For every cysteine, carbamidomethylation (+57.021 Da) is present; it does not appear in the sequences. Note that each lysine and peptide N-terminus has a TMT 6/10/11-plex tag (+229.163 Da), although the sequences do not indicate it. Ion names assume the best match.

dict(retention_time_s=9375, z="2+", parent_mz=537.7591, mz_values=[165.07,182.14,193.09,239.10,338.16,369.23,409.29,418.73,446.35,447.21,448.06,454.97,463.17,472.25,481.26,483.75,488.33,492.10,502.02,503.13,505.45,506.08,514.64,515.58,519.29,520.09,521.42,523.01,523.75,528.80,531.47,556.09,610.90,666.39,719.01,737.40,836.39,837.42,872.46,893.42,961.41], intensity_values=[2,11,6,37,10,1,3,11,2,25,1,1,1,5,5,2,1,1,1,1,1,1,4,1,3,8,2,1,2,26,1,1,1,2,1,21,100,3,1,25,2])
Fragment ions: y(1) +Y = 182.14 | y(2) +G = 239.10 | y(3) +V = 338.16 | y(4) +A = 409.29 | b(2) +CE = 519.29 | b(3) +F = 666.39 | b(4) +A = 737.40 | b(5) +V = 836.39 | b(6) +G = 893.42 | precursor-H2O²⁺ = 528.80 | b(5) isotope = 837.42
ID: CEFAVGY, probability 99%
Modifications: only the fixed ones | Precursor error: -1.7 ppm | Matched intensity: 71% | Bonds covered: 5 of 6 | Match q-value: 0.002 | Observed mass: 1073.504 Da | Order not fixed by the main ion series: C1-E2

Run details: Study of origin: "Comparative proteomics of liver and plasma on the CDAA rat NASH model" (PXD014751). The analysed material came from Rattus norvegicus. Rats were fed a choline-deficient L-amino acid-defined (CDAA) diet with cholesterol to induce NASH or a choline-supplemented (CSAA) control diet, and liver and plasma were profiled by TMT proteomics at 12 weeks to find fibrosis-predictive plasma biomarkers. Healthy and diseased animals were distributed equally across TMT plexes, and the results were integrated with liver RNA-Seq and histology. Recorded for this sample: strain: Han Wistar (RjHan:WI); time: 12 weeks on diet; diet: CDAA and CSAA animals mixed in one TMT plex. Digestion: trypsin. Spectra were acquired by CID fragmentation; the instrument was Orbitrap Fusion Lumos. Fragment m/z values are accurate only to about 0.5.